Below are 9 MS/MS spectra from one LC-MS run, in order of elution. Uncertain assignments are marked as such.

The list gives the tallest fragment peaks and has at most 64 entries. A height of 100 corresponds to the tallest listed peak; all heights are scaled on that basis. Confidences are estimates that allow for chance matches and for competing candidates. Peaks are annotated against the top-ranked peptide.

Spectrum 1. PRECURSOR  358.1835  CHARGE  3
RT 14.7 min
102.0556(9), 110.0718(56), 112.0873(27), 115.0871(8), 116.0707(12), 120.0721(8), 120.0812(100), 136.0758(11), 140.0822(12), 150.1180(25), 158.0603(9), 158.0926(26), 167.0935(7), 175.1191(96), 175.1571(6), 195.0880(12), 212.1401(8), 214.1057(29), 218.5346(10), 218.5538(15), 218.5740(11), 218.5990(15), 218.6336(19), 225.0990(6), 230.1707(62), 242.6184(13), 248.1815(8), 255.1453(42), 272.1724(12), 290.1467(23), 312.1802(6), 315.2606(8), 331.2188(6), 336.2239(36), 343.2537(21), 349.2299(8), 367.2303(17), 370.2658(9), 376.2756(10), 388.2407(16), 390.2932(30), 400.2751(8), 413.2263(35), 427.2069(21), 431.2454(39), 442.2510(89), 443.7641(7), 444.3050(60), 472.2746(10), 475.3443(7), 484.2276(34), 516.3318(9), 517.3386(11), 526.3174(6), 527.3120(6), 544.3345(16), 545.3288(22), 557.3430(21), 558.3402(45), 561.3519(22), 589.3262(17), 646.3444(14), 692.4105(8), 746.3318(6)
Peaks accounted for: 175.1191 [y1+ +R] | 290.1467 [y2+ +D] | 427.2069 [y3+ +H] | 214.1057 [y3++] | 484.2276 [y4+ +G] | 242.6184 [y4++] | 746.3318 [y6+ +DF] | 442.2510 [b2+ +(tmt)-PD] | 589.3262 [b3+ +F] | 646.3444 [b4+ +G] | 158.0926 [y1-NH3+] | 110.0718 [imm H] | 112.0873 [imm R-NH3] | 120.0812 [imm F] | 230.1707 [tag ion]
Rank 1: (tmt)-PDFGHDR (0.98)
Chemical formula: C44[13C]4H70N13[15N]O14

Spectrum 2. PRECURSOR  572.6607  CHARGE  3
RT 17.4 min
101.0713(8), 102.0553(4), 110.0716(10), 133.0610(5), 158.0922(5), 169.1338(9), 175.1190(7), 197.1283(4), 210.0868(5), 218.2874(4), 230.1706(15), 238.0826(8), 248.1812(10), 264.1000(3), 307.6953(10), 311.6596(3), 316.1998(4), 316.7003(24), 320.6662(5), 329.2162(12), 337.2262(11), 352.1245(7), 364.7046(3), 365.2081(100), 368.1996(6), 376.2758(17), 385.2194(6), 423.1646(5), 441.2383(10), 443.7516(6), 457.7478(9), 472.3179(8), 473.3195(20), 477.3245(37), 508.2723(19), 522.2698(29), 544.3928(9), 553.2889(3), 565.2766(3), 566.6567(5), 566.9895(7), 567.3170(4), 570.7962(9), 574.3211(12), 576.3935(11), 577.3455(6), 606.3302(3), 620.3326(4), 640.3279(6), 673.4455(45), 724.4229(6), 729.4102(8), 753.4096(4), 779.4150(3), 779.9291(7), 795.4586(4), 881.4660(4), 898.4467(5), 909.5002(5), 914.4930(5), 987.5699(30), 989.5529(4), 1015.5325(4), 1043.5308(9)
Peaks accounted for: 376.2758 [y1+ +K(tmt)] | 477.3245 [y2+ +T] | 576.3935 [y3+ +V] | 673.4455 [y4+ +P] | 337.2262 [y4++] | 987.5699 [y7+ +GQE] | 307.6953 [b3++ +(tmt)-RVE] | 729.4102 [b4+ +N(deam)] | 365.2081 [b4++] | 914.4930 [b6+ +GQ] | 457.7478 [b6++] | 1043.5308 [b7+ +E] | 522.2698 [b7++] | 570.7962 [b8++ +P] | 620.3326 [b9++ +V] | 1015.5325 [a7+] | 566.6567 [prec-H2O+++] | 566.9895 [prec-NH3+++] | 169.1338 [PV-CO internal] | 197.1283 [PV internal] | 101.0713 [imm Q] | 102.0553 [imm E] | 230.1706 [tag ion]
Rank 1: (tmt)-RVEN(deam)GQEPVTK(tmt) (0.99)
Chemical formula: C68[13C]8H128N18[15N]2O24
Species: Rattus norvegicus

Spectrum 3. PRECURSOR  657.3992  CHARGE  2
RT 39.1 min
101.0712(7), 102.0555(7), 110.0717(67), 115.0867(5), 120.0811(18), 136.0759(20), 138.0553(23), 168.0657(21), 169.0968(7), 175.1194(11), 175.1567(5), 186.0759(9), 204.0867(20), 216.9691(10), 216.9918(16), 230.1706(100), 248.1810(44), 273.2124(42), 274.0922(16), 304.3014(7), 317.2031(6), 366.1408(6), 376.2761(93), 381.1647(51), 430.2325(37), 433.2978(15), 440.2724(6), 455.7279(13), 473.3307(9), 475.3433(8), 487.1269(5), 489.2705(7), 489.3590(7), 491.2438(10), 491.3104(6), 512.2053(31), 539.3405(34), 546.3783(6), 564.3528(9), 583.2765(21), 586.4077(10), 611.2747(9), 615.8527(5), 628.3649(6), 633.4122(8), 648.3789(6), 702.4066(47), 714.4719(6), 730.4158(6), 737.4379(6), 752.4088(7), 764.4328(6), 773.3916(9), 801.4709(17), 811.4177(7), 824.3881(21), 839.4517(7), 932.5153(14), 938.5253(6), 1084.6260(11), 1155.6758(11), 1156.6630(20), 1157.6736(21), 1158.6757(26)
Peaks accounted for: nothing assigned
Rank 1: none found

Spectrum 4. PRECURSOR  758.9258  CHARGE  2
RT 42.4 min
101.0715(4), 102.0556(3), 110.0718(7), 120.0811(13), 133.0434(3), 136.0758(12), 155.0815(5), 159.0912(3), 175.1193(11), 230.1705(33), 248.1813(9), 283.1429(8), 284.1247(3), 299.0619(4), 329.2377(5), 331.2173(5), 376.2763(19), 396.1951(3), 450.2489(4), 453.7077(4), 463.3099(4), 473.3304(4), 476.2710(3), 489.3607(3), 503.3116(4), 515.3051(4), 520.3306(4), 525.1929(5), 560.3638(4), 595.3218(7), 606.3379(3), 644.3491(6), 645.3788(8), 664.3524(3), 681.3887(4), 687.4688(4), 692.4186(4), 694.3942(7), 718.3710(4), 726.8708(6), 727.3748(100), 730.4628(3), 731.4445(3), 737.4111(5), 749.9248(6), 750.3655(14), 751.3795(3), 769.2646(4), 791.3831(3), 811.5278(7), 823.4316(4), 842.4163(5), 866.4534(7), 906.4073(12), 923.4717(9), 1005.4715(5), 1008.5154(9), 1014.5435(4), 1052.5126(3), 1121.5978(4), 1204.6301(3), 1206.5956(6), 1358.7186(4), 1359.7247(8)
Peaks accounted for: 376.2763 [y1+ +K(tmt)] | 463.3099 [y2+ +S] | 681.3887 [y3+ +W(diox)] | 1014.5435 [y6+ +FSV] | 331.2173 [b1+ +(tmt)-T] | 503.3116 [b3+ +TA] | 737.4111 [b5+ +FS] | 664.3524 [y3-NH3+] | 749.9248 [prec-H2O++] | 120.0811 [imm F] | 159.0912 [imm W] | 230.1705 [tag ion]
Rank 1: (tmt)-TTAFSVW(diox)SK(tmt) (0.40) / none of these (0.60)

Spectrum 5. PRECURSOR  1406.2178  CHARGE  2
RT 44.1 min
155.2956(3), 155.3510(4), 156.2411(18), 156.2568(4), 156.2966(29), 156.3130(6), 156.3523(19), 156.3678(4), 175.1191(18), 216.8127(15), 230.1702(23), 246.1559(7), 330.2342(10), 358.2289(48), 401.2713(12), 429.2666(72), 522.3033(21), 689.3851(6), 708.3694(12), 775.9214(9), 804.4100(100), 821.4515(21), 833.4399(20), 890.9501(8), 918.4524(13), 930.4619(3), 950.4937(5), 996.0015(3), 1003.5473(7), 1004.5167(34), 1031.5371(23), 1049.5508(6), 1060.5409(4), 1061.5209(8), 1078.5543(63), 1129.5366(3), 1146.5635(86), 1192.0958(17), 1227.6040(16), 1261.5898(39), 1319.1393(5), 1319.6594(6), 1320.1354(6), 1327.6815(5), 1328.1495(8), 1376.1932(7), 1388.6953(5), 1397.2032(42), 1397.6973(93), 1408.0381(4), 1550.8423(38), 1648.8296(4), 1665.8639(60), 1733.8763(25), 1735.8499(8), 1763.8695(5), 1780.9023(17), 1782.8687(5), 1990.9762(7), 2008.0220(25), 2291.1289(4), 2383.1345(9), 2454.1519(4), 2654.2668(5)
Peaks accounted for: 175.1191 [y1+ +R] | 246.1559 [y2+ +A] | 522.3033 [y4+ +YL] | 708.3694 [y6+ +GE] | 821.4515 [y7+ +L] | 950.4937 [y8+ +E] | 1078.5543 [y9+ +Q] | 1550.8423 [y11+ +K(tmt)D] | 775.9214 [y11++] | 1665.8639 [y12+ +D] | 833.4399 [y12++] | 1780.9023 [y13+ +N(deam)] | 890.9501 [y13++] | 2008.0220 [y15+ +NL] | 1004.5167 [y15++] | 1192.0958 [y18++ +PYD] | 1227.6040 [y19++ +A] | 358.2289 [b1+ +(tmt)-Q] | 429.2666 [b2+ +A] | 689.3851 [b4+ +PY] | 804.4100 [b5+ +D] | 918.4524 [b6+ +N] | 1031.5371 [b7+ +L] | 1146.5635 [b8+ +N(deam)] | 1261.5898 [b9+ +D] | 1733.8763 [b11+ +K(tmt)D] | 1990.9762 [b13+ +QE] | 996.0015 [b13++] | 1060.5409 [y9-H2O+] | 1061.5209 [y9-NH3+] | 1648.8296 [y12-NH3+] | 1763.8695 [y13-NH3+] | 1129.5366 [b8-NH3+] | 330.2342 [a1+] | 401.2713 [a2+] | 1003.5473 [a7+] | 1397.2032 [prec-H2O++] | 1397.6973 [prec-NH3++] | 230.1702 [tag ion]
Rank 1: (tmt)-QAPYDNLN(deam)DK(tmt)DQELGEYLAR (0.99)
Chemical formula: C117[13C]8H193N29[15N]2O42
Species: Rattus norvegicus

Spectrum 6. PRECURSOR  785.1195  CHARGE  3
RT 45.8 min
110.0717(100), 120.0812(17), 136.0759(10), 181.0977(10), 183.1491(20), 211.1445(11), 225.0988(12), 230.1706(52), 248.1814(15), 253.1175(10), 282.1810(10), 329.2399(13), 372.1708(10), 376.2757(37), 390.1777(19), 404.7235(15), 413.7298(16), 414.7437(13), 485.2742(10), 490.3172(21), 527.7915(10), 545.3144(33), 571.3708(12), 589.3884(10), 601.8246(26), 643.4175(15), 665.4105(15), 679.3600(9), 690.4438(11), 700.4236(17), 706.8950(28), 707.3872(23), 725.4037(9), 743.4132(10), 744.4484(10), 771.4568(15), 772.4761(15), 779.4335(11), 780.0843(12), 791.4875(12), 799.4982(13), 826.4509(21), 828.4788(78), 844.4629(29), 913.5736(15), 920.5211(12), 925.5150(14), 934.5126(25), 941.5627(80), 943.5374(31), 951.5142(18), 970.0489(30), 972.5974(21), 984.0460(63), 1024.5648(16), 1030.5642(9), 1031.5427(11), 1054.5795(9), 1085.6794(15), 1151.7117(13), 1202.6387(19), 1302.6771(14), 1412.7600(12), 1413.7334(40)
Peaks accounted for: 376.2757 [y1+ +K(tmt)] | 490.3172 [y2+ +N] | 589.3884 [y3+ +V] | 690.4438 [y4+ +T] | 791.4875 [y5+ +T] | 951.5142 [y6+ +C(cam)] | 1202.6387 [y9+ +AT(-h2o)P] | 601.8246 [y9++] | 1412.7600 [y11+ +PI] | 706.8950 [y11++] | 700.4236 [b5+] | 771.4568 [b6+ +A] | 828.4788 [b7+ +G] | 941.5627 [b8+ +L] | 1151.7117 [b10+ +PI] | 1030.5642 [y7-H2O+] | 1031.5427 [y7-NH3+] | 913.5736 [a8+] | 779.4335 [prec-NH3+++] | 282.1810 [PIA internal] | 230.1706 [tag ion]
Rank 1: (tmt)-QATLGAGLPIAT(-h2o)PC(cam)TTVNK(tmt) (0.85) / none of these (0.15)
Chemical formula: C98[13C]8H179N25[15N]2O30S
Species: Rattus norvegicus

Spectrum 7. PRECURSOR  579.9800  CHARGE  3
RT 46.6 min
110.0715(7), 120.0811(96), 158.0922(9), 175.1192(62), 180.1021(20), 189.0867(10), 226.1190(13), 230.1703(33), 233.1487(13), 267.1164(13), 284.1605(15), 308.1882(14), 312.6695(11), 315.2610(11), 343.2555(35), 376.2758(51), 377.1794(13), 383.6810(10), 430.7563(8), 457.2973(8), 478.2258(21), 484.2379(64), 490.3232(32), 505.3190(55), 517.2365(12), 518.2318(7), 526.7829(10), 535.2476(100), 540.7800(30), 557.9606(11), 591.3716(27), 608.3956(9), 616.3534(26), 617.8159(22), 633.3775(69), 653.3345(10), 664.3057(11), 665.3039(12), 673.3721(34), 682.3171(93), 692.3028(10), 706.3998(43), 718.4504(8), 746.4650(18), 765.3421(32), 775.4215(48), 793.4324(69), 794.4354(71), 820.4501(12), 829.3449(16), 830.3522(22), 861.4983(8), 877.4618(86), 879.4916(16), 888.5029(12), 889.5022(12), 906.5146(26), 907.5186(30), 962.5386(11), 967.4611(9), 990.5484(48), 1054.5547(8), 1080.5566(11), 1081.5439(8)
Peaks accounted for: 233.1487 [y2+ +TL] | 312.6695 [b4++] | 967.4611 [b7+ +VED] | 484.2379 [b7++] | 1080.5566 [b8+ +L] | 540.7800 [b8++] | 617.8159 [b10++ +PG] | 653.3345 [b11++ +A] | 110.0715 [imm H] | 230.1703 [tag ion]
Rank 1: (tmt)-AADHVEDLPGALSTL (0.50) / none of these (0.50)

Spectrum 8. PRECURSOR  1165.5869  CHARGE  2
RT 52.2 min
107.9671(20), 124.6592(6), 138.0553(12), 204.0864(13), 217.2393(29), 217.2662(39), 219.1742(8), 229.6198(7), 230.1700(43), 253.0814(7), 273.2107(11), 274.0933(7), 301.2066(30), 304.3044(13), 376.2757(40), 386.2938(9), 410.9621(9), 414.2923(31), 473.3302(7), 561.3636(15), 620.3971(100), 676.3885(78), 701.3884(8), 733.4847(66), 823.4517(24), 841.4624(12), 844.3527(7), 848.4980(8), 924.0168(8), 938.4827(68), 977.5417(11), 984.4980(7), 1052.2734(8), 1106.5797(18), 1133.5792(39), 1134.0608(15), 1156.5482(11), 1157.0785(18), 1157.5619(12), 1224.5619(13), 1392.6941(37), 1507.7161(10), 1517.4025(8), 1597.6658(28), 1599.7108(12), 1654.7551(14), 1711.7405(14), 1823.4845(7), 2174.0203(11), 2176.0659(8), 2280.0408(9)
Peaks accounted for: 376.2757 [y1+ +K(tmt)] | 620.3971 [y3+ +PF] | 733.4847 [y4+ +L] | 848.4980 [y5+ +D] | 977.5417 [y6+ +E] | 1106.5797 [y7+ +E] | 1392.6941 [y10+ +GND] | 1507.7161 [y11+ +N(deam)] | 1654.7551 [y12+ +F] | 301.2066 [b1+ +(tmt)-A] | 414.2923 [b2+ +L] | 561.3636 [b3+ +F] | 676.3885 [b4+ +D] | 823.4517 [b5+ +F] | 938.4827 [b6+ +N(deam)] | 1224.5619 [b9+ +GND] | 1597.6658 [b12+ +EED] | 273.2107 [a1+] | 386.2938 [a2+] | 1157.0785 [prec-NH3++] | 230.1700 [tag ion]
Rank 1: (tmt)-ALFDFN(deam)GNDEEDLPFK(tmt) (0.99)
Chemical formula: C101[13C]8H158N20[15N]2O34
Species: Rattus norvegicus

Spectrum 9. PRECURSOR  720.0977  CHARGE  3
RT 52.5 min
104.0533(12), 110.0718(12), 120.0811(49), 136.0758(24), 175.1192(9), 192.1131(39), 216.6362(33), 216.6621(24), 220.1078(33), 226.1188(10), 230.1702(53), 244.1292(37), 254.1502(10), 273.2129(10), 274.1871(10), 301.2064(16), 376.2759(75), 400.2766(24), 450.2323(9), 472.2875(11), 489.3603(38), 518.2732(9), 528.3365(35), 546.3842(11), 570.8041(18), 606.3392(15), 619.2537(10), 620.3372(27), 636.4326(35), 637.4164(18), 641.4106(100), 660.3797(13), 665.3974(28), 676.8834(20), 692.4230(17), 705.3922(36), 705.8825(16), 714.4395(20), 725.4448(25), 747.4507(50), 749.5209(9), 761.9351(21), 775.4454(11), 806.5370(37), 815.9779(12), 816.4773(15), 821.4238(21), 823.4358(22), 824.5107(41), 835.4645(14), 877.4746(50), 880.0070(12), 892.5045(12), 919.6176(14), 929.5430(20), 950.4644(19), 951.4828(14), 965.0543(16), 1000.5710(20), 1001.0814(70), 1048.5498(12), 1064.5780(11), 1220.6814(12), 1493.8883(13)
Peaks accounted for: 376.2759 [y1+ +K(tmt)] | 489.3603 [y2+ +L] | 636.4326 [y3+ +F] | 749.5209 [y4+ +I] | 806.5370 [y5+ +G] | 919.6176 [y6+ +L] | 1493.8883 [y12+] | 747.4507 [y12++] | 815.9779 [y13++ +H] | 880.0070 [y14++ +Q] | 929.5430 [y15++ +V] | 301.2064 [b1+ +(tmt)-A] | 400.2766 [b2+ +V] | 528.3365 [b3+ +Q] | 665.3974 [b4+ +H] | 450.2323 [b6++ +PD(na)] | 570.8041 [b9++ +GLA] | 620.3372 [b10++ +V] | 676.8834 [b11++ +L] | 705.3922 [b12++ +G] | 761.9351 [b13++ +I] | 835.4645 [b14++ +F] | 273.2129 [a1+] | 110.0718 [imm H] | 120.0811 [imm F] | 230.1702 [tag ion] | 816.4773 [y13++ isotope]
Rank 1: (tmt)-AVQHPDGLAVLGIFLK(tmt), carrying a sodium ion in place of a proton (+21.982 Da) at an undetermined site (0.90)
Species: Rattus norvegicus

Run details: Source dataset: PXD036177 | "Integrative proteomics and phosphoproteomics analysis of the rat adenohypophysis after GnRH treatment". The biological material was derived from Rattus norvegicus. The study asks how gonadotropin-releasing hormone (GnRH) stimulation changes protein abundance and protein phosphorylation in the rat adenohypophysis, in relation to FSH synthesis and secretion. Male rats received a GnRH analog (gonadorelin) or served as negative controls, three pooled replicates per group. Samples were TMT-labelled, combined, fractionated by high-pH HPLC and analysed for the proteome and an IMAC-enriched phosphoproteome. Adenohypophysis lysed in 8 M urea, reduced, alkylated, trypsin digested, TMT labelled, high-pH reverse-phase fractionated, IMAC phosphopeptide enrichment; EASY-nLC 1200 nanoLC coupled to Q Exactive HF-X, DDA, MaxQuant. The sample: material: adenohypophysis; multiplexed conditions: negative control and GnRH (gonadorelin) treated. Enzyme: trypsin. Precursors were fragmented using HCD.